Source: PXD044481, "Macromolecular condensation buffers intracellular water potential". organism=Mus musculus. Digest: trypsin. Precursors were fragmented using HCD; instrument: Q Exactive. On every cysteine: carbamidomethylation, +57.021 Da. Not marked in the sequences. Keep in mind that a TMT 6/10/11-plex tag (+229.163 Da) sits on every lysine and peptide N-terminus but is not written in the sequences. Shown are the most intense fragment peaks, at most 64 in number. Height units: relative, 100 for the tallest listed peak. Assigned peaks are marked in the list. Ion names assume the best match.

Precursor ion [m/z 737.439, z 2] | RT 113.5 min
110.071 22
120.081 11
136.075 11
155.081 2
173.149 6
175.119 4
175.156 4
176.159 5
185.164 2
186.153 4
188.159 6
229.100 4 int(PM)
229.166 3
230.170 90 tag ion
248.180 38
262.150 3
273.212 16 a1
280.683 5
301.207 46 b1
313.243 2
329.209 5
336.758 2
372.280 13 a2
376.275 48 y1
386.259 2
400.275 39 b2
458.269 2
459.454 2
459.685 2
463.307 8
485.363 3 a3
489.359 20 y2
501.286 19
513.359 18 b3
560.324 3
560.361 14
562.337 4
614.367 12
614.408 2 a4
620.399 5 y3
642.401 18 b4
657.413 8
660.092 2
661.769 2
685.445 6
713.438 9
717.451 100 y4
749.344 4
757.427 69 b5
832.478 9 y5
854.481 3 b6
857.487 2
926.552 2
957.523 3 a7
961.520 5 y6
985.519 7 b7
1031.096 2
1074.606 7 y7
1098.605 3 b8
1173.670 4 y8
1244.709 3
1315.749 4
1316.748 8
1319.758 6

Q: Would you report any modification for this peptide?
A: Nope.

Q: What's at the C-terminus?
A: Lysine [K].

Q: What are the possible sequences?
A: AVLEDPMLK - 99%

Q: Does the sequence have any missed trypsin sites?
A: None present.